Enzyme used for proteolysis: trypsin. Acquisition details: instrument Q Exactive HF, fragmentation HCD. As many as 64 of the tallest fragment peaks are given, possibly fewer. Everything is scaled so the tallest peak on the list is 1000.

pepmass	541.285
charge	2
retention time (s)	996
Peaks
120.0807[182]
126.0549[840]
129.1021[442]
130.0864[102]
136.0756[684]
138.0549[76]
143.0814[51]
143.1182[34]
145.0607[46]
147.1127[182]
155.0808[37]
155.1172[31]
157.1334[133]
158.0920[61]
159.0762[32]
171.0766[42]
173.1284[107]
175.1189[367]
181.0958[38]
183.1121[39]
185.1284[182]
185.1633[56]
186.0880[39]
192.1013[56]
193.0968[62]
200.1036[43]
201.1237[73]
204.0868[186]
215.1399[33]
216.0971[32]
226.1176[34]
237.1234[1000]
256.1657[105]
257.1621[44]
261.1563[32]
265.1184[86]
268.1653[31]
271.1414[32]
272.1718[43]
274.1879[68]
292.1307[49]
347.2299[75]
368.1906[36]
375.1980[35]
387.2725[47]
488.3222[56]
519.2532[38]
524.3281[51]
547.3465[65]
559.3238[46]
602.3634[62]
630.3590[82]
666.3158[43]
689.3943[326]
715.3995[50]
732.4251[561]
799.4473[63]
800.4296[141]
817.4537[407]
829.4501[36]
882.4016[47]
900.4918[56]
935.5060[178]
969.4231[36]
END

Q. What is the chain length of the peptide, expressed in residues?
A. It contains 9 residues.

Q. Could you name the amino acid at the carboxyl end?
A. It is arginine (R).

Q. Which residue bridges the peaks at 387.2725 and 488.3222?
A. The gap equals 101.0497 and corresponds to threonine (T), which has a residue mass of 101.0477.

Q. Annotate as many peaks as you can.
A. 175.1189 -> y1 +R | 274.1879 -> y2 +V | 387.2725 -> y3 +L | 488.3222 -> y4 +T | 602.3634 -> y5 +N | 689.3943 -> y6 +S | 817.4537 -> y7 +Q | 265.1184 -> b2 +TY | 158.0920 -> y1-NH3 | 257.1621 -> y2-NH3 | 799.4473 -> y7-H2O | 800.4296 -> y7-NH3 | 237.1234 -> a2 | 215.1399 -> int TL | 216.0971 -> int QS | 292.1307 -> int YQ | 136.0756 -> imm. Y

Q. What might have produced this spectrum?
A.
  TYQSNTLVR, 99%

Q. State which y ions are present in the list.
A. y1, y2, y3, y4, y5, y6 and y7.

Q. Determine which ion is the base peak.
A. Peak m/z 237.1234 -> a2: the first 2 residues (TY), charge 1+, minus CO.